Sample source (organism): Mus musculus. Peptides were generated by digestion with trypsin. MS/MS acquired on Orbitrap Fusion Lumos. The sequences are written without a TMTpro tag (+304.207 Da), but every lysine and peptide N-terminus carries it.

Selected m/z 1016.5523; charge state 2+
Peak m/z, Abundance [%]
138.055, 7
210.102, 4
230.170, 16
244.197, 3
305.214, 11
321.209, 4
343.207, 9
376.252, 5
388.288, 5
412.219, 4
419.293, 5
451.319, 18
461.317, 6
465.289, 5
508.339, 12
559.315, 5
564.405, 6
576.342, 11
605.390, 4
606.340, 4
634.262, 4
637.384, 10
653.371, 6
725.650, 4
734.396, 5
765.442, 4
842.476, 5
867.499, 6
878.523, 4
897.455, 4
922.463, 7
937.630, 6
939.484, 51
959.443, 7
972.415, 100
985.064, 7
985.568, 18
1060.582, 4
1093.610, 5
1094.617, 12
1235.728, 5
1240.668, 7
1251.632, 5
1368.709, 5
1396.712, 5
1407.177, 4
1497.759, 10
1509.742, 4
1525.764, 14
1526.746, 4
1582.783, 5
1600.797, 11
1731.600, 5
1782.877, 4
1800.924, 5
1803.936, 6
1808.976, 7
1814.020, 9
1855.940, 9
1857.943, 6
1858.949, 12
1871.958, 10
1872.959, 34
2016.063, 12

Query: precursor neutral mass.
With 1.00728 as the proton mass, (m/z − 1.00728) × 2 = 2031.090 Da.

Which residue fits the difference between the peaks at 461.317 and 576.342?
The two peaks differ by 115.025; this matches aspartate (D), residue mass 115.027.

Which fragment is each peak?
b5 = 939.484, y1 = 451.319, y2 = 508.339, intact tag = 305.214, b2 = 576.342, y3 = 637.384, b5-NH3 = 922.463, b1 = 461.317, y7 = 1093.610, b2-NH3 = 559.315, y4 = 765.442, y5 = 878.523

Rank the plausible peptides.
RDFTDSQLQEGK (confidence 99%)

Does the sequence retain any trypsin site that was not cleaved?
1, located after R1.

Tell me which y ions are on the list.
y1, y2, y3, y4, y5 and y7.

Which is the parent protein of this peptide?
Transgelin (Tagln, P37804), residues 161 to 172.